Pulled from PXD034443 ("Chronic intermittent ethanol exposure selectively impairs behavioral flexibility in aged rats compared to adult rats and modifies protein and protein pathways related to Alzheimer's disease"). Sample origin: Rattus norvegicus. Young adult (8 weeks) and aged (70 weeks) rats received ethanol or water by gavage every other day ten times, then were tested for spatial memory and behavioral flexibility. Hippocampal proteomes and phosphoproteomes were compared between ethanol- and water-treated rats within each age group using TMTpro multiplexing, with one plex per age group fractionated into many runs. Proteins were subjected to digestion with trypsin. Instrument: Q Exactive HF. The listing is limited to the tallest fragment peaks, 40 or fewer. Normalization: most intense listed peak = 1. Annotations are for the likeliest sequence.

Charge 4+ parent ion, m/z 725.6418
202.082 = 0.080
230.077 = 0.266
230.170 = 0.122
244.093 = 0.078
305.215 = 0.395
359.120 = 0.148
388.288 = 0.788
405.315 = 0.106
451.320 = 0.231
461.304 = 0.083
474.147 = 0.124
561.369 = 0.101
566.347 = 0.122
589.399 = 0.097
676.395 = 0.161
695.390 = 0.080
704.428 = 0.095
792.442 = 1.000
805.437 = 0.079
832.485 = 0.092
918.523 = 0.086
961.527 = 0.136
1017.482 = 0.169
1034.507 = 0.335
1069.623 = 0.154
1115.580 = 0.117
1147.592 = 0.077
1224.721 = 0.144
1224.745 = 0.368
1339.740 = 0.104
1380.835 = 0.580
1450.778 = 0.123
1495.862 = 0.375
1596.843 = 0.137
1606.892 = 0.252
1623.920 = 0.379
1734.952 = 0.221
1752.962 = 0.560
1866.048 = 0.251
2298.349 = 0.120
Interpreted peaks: 792.442 (y4), 1380.835 (y7), 1752.962 (y10), 305.215 (tag ion), 1623.920 (y9), 1495.862 (y8), 1224.745 (y5), 1034.507 (b6), 230.077 (b2), 1606.892 (y9-NH3), 1866.048 (y11), 451.320 (y1), 1734.952 (y10-H2O), 1017.482 (b6-NH3), 676.395 (int. DQK[+304.2071]), 359.120 (b3), 474.147 (b4), 566.347 (y2), 2298.349 (y12), 561.369 (int. QK[+304.2071]), 589.399 (int. GVK[+304.2071]), 704.428 (int. DGVK[+304.2071]), 202.082 (a2), 695.390 (y3), 805.437 (int. EDQK[+304.2071]), 244.093 (int. DQ), 1147.592 (b7)
Candidate sequences:
* NDEDQK[+304.2071]IEQDGVK[+304.2071]PEDK[+304.2071], 0.99
Chemical formula: C105[13C]21H206N26[15N]6O44
Calculated monoisotopic mass: 2898.5392 Da
Mass error: -0.4 ppm
Intensity explained: 75%
Bond coverage: 14 of 16
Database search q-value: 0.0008
From protein: Neuromodulin (Gap43, P07936)
Species: Rattus norvegicus
Measured neutral mass: 2898.538 Da